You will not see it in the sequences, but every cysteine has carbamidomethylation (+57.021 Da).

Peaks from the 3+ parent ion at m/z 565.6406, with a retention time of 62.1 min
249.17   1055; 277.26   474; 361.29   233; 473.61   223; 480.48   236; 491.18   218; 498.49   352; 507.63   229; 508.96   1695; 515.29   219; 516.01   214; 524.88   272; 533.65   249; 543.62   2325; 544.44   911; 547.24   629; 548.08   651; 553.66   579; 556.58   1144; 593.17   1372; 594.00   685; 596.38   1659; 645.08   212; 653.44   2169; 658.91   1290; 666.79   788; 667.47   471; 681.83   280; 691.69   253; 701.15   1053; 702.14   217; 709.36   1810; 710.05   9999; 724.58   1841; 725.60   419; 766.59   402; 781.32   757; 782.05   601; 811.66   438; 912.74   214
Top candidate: YIINPTVEEK[Label:13C(6)15N(2)]EVSR[Label:13C(6)15N(4)]
Estimated probability: 80%
Peak assignments: 249.17 a2; 277.26 b2; 548.08 y9²⁺; 596.38 y10²⁺; 653.44 y11²⁺; 701.15 y12-H2O²⁺; 710.05 y12²⁺; 766.59 y13²⁺

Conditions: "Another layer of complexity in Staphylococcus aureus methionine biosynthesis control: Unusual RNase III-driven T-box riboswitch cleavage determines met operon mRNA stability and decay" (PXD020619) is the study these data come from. Sample: Staphylococcus aureus subsp. aureus str. Newman. The sample was digested using trypsin. Fragmentation type: CID. Fragment m/z values are accurate only to about 0.5.